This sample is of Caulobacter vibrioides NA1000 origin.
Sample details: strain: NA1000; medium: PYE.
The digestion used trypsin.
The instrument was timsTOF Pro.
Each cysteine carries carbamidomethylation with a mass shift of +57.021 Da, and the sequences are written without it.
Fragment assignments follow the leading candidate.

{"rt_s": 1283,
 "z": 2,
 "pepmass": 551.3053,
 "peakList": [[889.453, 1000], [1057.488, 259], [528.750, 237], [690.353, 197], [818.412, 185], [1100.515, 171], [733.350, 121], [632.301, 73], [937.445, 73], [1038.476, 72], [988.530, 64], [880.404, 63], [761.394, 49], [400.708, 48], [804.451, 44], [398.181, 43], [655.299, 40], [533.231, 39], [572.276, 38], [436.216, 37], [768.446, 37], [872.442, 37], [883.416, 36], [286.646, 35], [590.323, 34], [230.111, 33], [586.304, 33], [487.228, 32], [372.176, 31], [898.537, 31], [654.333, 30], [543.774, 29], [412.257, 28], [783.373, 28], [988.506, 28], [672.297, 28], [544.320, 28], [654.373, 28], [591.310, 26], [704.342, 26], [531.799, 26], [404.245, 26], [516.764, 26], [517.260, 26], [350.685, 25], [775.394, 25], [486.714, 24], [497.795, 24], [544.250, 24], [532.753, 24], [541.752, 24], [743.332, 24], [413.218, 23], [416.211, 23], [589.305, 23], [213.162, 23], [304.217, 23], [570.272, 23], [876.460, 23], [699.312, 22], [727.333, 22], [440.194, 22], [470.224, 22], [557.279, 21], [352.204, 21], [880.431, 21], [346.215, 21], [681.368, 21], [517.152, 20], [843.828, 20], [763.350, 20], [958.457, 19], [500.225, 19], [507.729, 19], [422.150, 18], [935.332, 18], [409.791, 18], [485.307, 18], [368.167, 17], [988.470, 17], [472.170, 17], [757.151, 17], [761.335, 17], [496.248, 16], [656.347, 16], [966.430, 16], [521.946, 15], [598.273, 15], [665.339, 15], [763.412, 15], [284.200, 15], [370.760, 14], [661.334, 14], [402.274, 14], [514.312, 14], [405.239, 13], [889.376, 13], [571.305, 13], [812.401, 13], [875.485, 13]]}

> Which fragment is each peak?
213.162: b2 | 284.200: b3 | 286.646: y5-NH3++ | 346.215: y3 | 400.708: y8-H2O++ | 412.257: b5 | 436.216: y9-H2O++ | 572.276: y5-NH3 | 589.305: y5 | 681.368: b7-H2O | 690.353: y6 | 761.394: y7 | 818.412: y8 | 872.442: y9-NH3 | 889.453: y9 | 988.530: y10

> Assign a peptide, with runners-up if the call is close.
IVAGATWGQAK [near certain]

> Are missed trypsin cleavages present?
Zero missed sites.